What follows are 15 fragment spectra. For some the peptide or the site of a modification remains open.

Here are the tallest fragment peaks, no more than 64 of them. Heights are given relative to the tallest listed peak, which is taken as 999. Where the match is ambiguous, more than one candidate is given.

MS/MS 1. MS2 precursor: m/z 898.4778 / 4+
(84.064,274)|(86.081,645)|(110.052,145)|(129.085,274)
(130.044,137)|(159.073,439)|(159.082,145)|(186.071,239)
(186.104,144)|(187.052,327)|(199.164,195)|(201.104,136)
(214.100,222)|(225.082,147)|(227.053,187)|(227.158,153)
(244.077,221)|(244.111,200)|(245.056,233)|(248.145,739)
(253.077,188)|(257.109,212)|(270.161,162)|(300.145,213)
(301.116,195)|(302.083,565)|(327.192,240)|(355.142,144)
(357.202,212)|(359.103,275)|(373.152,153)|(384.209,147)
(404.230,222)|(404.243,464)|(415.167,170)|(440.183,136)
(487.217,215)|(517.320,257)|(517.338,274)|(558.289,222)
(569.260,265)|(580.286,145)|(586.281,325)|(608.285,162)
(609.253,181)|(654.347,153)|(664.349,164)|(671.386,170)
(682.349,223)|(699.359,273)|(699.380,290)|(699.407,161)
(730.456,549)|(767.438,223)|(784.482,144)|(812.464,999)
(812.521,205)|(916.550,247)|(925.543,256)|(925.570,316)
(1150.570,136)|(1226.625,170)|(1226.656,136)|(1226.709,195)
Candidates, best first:
- KDENVLLIGEDVAGGAAVDHLQDDEAWGGVLGVTK (90%)
Modifications: none
Explained intensity: 29%
Backbone bonds with an ion: 9 of 34
Protein match: Acetoin:2,6-dichlorophenolindophenol oxidoreductase subunit beta (acoB, O34591)
Peak labels: 244.11 -> b4^2+, 404.24 -> y4, 487.22 -> b4, 517.34 -> y5, 558.29 -> a5, 569.26 -> b5-17, 586.28 -> b5, 654.35 -> b12-18^2+, 682.35 -> b6-17, 699.36 -> b6, 730.46 -> y8, 812.46 -> b7, 925.54 -> b8, 1226.63 -> b11

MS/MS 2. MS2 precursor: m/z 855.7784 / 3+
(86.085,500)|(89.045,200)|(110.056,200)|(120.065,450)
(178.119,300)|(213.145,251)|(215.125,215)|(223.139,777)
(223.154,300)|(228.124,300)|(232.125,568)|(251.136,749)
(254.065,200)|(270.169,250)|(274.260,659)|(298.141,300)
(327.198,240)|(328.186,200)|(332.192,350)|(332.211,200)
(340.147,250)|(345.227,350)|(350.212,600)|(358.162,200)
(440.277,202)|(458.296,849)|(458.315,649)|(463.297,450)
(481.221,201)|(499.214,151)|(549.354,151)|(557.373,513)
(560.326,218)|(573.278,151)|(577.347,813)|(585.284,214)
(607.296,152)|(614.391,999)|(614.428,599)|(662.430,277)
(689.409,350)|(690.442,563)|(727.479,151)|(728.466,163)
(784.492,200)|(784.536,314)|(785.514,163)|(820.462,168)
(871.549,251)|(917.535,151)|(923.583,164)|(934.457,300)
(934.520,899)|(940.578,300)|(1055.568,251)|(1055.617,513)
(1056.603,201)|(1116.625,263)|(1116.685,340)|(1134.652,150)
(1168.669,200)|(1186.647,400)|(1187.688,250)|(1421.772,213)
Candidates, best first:
- HIVLNLEDLSFMDS[+79.9663]SGLGVILGR (40%)
- HIVLNLEDLS[+79.9663]FMDSSGLGVILGR (35%)
- HIVLNLEDLSFMDSS[+79.9663]GLGVILGR (25%)
The doubt is over which residue is modified.
Protein match: Anti-sigma F factor antagonist (spoIIAA, P10727)
Peak labels for the leading candidate: 223.15 -> a2, 332.21 -> b3-18, 345.23 -> y3, 350.21 -> b3, 458.32 -> y4, 463.30 -> b4, 557.37 -> y5, 560.33 -> b5-17, 577.35 -> b5, 614.39 -> y6, 662.43 -> a6, 690.44 -> b6, 727.48 -> y7, 784.49 -> y8, 871.55 -> y9, 1055.57 -> y11-98, 1116.63 -> b10-18, 1186.65 -> y12-98

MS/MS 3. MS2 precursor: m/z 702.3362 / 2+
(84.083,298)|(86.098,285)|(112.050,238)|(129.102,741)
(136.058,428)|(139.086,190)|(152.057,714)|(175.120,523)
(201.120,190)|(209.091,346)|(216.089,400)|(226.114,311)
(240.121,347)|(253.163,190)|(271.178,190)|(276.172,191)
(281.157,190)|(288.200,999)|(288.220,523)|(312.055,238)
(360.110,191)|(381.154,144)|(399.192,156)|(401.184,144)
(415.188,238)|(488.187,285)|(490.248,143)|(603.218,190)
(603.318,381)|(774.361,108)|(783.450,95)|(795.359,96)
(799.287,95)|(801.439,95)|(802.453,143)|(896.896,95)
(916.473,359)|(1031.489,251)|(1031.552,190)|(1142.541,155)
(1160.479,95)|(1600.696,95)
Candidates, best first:
- DKEDDVVEADIR (95%)
Modifications: none
Explained intensity: 38%
Backbone bonds with an ion: 6 of 11
Protein match: Deoxyribose-phosphate aldolase (deoC, P39121)
Peak labels: 86.10 -> imm. L/I, 175.12 -> y1, 226.11 -> b2-18, 271.18 -> y2-17, 288.20 -> y2, 401.18 -> b7^2+, 488.19 -> b4, 603.22 -> b5, 603.32 -> y5, 783.45 -> y7-18, 801.44 -> y7, 916.47 -> y8, 1031.49 -> y9, 1142.54 -> y10-18

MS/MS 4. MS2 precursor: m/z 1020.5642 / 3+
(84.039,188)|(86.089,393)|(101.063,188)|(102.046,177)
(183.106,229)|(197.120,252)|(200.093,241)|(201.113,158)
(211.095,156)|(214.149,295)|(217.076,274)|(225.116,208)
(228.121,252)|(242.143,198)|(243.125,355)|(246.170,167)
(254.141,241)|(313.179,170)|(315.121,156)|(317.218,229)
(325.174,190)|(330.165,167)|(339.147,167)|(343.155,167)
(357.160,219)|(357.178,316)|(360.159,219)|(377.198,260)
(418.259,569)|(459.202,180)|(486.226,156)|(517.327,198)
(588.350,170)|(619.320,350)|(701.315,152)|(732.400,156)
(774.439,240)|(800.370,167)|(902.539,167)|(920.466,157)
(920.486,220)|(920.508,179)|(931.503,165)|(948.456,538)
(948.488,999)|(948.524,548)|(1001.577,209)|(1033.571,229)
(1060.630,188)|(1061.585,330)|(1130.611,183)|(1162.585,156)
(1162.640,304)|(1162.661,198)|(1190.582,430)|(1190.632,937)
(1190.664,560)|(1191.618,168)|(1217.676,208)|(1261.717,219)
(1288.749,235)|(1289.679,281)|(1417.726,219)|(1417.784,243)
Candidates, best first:
- GYRIELSEIEVQLAQLSEVQDAAVTAVK (90%)
Modifications: none
Explained intensity: 31%
Backbone bonds with an ion: 13 of 27
Peak labels: 317.22 -> y3, 330.17 -> ELS internal, 357.18 -> EVQ internal, 360.16 -> b3-17, 377.20 -> b3, 418.26 -> y4, 517.33 -> y5, 619.32 -> b5, 732.40 -> b6, 774.44 -> y8, 920.49 -> a8, 948.49 -> b8, 1001.58 -> y10, 1130.61 -> y11, 1190.58 -> b10, 1289.68 -> b11, 1417.73 -> b12

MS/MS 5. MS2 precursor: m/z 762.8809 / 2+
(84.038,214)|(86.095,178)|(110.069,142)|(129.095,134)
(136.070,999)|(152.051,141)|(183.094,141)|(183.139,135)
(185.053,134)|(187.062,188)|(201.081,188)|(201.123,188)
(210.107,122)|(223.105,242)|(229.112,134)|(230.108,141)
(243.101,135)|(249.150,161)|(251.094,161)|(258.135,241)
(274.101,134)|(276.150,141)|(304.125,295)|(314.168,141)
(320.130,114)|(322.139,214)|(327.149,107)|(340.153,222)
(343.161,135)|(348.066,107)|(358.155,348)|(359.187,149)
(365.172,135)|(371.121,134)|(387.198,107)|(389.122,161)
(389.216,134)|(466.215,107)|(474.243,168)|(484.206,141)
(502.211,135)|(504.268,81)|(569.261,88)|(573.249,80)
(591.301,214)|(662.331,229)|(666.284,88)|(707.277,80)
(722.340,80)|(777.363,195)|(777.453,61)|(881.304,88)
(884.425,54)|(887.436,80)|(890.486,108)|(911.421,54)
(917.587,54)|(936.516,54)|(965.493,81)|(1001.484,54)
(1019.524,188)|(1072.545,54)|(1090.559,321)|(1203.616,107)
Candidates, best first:
- ASYIAELDASDIEK (90%)
Modifications: none
Explained intensity: 17%
Backbone bonds with an ion: 6 of 13
Protein match: Glutamine--fructose-6-phosphate aminotransferase [isomerizing] (glmS, P0CI73)
Peak labels: 86.10 -> imm. L/I, 276.15 -> y2, 304.13 -> b3-18, 322.14 -> b3, 504.27 -> y4, 591.30 -> y5, 662.33 -> y6, 777.36 -> y7, 1001.48 -> y9-18, 1203.62 -> y11

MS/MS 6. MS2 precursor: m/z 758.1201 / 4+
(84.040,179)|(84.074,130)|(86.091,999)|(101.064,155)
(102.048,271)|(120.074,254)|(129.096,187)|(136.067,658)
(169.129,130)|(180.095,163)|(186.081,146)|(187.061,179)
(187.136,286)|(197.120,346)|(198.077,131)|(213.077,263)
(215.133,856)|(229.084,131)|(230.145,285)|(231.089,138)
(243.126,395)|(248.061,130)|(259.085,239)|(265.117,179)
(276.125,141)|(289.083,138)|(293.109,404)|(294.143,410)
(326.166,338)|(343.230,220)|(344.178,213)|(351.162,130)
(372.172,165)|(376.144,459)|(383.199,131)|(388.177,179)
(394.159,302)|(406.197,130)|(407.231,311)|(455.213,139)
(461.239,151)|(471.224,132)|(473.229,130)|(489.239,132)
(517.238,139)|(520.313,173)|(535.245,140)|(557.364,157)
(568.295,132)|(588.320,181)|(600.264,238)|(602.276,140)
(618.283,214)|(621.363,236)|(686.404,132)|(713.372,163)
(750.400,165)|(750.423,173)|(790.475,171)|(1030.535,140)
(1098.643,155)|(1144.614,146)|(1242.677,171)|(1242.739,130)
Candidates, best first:
- EIYETLEEIADSC[+57.0215]QSVANNLETIIM[+15.9949]K (90%)
Modifications: carbamidomethylation on C13 and oxidation on M25
Explained intensity: 18%
Backbone bonds with an ion: 7 of 25
Protein match: UPF0111 protein YkaA (ykaA, O34454)
Peak labels: 294.14 -> y2, 343.23 -> y3-64, 406.20 -> b3, 407.23 -> y3, 517.24 -> b4-18, 520.31 -> y4, 535.25 -> b4, 557.36 -> y5-64, 618.28 -> b5-18, 621.36 -> y5, 686.40 -> y6-64, 750.40 -> y6, 1144.61 -> y10-18

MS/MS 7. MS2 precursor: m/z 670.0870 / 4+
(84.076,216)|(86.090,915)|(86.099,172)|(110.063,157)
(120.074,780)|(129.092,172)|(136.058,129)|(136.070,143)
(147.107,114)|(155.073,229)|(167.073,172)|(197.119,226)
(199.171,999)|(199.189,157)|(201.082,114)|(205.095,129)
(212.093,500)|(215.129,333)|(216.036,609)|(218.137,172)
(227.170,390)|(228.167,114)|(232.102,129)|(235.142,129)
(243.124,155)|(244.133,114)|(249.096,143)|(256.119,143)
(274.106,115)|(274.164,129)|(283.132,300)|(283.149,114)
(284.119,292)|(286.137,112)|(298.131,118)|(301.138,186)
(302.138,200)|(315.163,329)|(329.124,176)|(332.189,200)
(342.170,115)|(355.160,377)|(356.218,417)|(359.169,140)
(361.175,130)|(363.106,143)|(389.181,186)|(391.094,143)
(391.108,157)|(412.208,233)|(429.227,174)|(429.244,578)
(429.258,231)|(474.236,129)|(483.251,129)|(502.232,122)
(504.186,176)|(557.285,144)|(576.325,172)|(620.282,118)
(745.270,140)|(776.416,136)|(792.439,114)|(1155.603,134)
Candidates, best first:
- LIEIPGFSC[+57.0215]VKPEGAFY[+79.9663]LFPNAK (55%)
Peak labels: 86.10 -> imm. L/I, 215.13 -> y4^2+, 315.16 -> y3-17, 332.19 -> y3, 356.22 -> b3, 429.24 -> y4, 576.33 -> y5

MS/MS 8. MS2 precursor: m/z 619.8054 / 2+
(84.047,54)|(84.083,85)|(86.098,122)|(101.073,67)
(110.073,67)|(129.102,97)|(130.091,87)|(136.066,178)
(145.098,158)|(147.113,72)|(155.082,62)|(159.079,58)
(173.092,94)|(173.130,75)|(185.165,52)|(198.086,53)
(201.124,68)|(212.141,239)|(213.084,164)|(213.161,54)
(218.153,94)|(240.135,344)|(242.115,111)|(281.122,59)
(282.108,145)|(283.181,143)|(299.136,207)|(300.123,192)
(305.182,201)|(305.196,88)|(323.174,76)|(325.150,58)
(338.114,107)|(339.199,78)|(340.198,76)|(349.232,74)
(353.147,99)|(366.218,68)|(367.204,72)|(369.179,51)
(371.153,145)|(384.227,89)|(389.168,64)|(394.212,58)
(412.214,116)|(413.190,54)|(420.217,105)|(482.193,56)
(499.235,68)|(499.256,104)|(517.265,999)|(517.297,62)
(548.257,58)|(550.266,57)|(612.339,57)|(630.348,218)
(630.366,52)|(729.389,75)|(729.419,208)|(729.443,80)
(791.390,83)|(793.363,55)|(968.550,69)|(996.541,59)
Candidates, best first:
- TAS[+79.9663]GIVLPDSAK (95%)
Modifications: phosphorylation on S3
Explained intensity: 52%
Backbone bonds with an ion: 8 of 11
Protein match: Co-chaperonin GroES (groES, P28599)
Peak labels: 86.10 -> imm. L/I, 129.10 -> y1-18, 145.10 -> a2, 147.11 -> y1, 155.08 -> b2-18, 159.08 -> SA internal, 173.09 -> b2, 185.17 -> IV-28 internal, 201.12 -> y2-17, 213.16 -> IV internal, 218.15 -> y2, 242.12 -> b3-98, 282.11 -> PDS-18 internal, 299.14 -> b4-98, 300.12 -> PDS internal, 305.18 -> y3, 338.11 -> S[+79.9663]GI internal, 412.21 -> b5-98, 420.22 -> y4, 499.26 -> y5-18, 517.27 -> y5, 612.34 -> y6-18, 630.35 -> y6, 729.42 -> y7, 968.55 -> y10-98

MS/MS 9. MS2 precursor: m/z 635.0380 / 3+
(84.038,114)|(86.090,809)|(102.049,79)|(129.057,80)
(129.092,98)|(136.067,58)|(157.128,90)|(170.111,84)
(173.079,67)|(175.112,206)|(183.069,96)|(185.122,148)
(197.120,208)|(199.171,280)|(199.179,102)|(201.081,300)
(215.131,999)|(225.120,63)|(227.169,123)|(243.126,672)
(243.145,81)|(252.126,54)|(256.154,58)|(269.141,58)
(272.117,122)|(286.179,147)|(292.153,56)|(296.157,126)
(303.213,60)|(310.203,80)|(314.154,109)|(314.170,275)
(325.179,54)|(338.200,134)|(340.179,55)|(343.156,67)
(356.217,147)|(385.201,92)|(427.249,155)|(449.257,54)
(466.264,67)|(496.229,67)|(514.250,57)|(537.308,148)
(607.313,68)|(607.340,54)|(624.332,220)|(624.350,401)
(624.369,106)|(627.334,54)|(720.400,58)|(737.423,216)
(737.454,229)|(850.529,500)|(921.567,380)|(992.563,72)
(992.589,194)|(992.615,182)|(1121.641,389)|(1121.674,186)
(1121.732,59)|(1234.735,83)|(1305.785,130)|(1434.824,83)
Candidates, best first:
- EIIIEAIEAALISAYKR (99%)
Modifications: none
Explained intensity: 28%
Backbone bonds with an ion: 10 of 16
Protein match: Transcription termination/antitermination protein NusA (nusA, P32727)
Peak labels: 225.12 -> b2-18, 303.21 -> y2, 314.17 -> IEA internal, 356.22 -> b3, 449.26 -> y3-17, 537.31 -> y4, 607.31 -> y5-17, 624.35 -> y5, 720.40 -> y6-17, 737.42 -> y6, 850.53 -> y7, 921.57 -> y8, 992.59 -> y9, 1121.64 -> y10, 1234.74 -> y11

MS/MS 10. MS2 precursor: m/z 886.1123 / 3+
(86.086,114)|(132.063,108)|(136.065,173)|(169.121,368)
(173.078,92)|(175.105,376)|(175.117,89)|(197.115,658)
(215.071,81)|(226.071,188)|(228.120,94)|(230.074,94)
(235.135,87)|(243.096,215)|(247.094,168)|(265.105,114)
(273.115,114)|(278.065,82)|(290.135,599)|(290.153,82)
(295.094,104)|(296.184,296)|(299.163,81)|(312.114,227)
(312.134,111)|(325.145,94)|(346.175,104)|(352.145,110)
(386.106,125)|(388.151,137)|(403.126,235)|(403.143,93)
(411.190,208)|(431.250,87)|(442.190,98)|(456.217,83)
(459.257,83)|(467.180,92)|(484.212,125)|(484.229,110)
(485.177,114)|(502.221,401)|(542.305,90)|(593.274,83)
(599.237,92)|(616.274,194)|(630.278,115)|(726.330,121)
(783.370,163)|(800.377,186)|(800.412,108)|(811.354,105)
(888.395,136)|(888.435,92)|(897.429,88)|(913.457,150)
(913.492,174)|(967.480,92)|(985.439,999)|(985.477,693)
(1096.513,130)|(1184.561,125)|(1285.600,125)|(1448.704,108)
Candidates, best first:
- NQC[+57.0215]VQLGIPVVYTAQPGSQNPDDR (90%)
Modifications: carbamidomethylation on C3
Explained intensity: 32%
Backbone bonds with an ion: 12 of 23
Protein match: Isochorismatase (dhbB, P45743)
Peak labels: 175.12 -> y1, 273.12 -> y2-17, 290.15 -> y2, 386.11 -> b3-17, 388.15 -> y3-17, 403.14 -> b3, 484.21 -> y4-18, 485.18 -> b4-17, 502.22 -> y4, 599.24 -> y5-17, 616.27 -> y5, 630.28 -> b5, 726.33 -> b6-17, 800.38 -> b7, 888.40 -> y8, 913.46 -> b8, 985.44 -> y9, 1184.56 -> y11, 1285.60 -> y12

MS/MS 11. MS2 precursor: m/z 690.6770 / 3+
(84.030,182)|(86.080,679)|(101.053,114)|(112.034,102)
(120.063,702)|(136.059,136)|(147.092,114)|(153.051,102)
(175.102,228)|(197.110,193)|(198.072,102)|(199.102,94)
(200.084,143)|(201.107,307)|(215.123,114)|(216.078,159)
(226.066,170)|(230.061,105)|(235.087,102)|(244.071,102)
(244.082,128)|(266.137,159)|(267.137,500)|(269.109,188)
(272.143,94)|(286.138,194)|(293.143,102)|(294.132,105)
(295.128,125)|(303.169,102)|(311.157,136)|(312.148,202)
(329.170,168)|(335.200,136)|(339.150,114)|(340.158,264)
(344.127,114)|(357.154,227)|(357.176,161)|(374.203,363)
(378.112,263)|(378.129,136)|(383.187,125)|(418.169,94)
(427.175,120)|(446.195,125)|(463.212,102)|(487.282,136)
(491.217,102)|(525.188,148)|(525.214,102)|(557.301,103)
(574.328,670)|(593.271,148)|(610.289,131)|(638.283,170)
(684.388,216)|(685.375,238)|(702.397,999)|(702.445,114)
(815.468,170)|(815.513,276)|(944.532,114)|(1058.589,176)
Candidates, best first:
- FFDDLC[+57.0215]TINEIQSLAQR (90%)
Modifications: carbamidomethylation on C6
Explained intensity: 26%
Backbone bonds with an ion: 6 of 16
Protein match: Uncharacterized protein YerC (yerC, Q7BVT7)
Peak labels: 357.18 -> INE internal, 378.13 -> FDD internal, 525.19 -> b4, 557.30 -> y5-17, 574.33 -> y5, 610.29 -> a5, 638.28 -> b5, 684.39 -> y6-18, 685.38 -> y6-17, 702.40 -> y6, 815.47 -> y7, 944.53 -> y8

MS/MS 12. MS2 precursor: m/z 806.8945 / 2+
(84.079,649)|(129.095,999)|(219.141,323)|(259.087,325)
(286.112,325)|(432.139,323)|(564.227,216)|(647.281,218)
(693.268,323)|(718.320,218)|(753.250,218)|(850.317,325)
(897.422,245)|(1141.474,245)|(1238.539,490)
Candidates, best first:
- FVKPEDSYEELEK (90%)
Modifications: none
Explained intensity: 18%
Backbone bonds with an ion: 3 of 12
Protein match: Serine--tRNA ligase (serS, P37464)
Peak labels: 897.42 -> y7, 1141.47 -> y9, 1238.54 -> y10

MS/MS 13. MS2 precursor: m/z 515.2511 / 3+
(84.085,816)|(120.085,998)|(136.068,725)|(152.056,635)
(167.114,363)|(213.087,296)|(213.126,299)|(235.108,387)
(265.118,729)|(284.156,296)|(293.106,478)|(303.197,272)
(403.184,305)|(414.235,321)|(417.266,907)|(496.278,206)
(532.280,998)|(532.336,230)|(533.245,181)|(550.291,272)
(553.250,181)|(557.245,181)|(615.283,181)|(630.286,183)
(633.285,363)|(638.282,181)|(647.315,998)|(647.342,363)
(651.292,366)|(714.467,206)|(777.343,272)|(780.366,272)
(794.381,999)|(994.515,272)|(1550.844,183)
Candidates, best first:
- KEYETVFDDNKR (90%)
Modifications: none
Explained intensity: 30%
Backbone bonds with an ion: 5 of 11
Protein match: Aconitate hydratase A (citB, P09339)
Peak labels: 532.28 -> y4, 630.29 -> y5-17, 633.29 -> b5-18, 647.32 -> y5, 651.29 -> b5, 777.34 -> y6-17, 794.38 -> y6, 994.52 -> y8

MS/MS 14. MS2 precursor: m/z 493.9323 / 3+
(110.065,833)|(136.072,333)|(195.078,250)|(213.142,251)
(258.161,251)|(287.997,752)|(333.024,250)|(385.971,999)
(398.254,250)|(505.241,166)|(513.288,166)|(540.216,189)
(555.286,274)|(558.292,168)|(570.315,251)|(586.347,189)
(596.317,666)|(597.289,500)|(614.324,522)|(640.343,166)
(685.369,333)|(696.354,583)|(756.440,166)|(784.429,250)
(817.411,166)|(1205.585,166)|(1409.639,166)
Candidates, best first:
- RTPASTAVVYEGTK (90%)
Modifications: none
Explained intensity: 39%
Backbone bonds with an ion: 6 of 13
Protein match: Surfactin synthase subunit 2 (srfAB, Q04747)
Peak labels: 258.16 -> b2, 513.29 -> b5, 596.32 -> b6-18, 597.29 -> y5, 614.32 -> b6, 685.37 -> b7, 696.35 -> y6, 756.44 -> a8, 784.43 -> b8, 1205.59 -> y12-17

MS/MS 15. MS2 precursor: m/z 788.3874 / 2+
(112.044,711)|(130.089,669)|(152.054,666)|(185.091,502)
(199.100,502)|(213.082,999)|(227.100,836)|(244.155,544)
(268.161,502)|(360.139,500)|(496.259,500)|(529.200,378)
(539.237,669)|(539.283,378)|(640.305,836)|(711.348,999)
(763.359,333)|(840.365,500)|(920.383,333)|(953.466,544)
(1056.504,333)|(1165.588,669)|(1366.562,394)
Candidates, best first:
- ALPEPDIEAGSGEYK (60%)
Peak labels: 640.31 -> y6, 840.37 -> y8, 953.47 -> y9

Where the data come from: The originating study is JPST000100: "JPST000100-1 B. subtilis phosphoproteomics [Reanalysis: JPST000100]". The origin of the sample is Bacillus subtilis. The digest was prepared with trypsin. Spectra were acquired on TripleTOF 5600.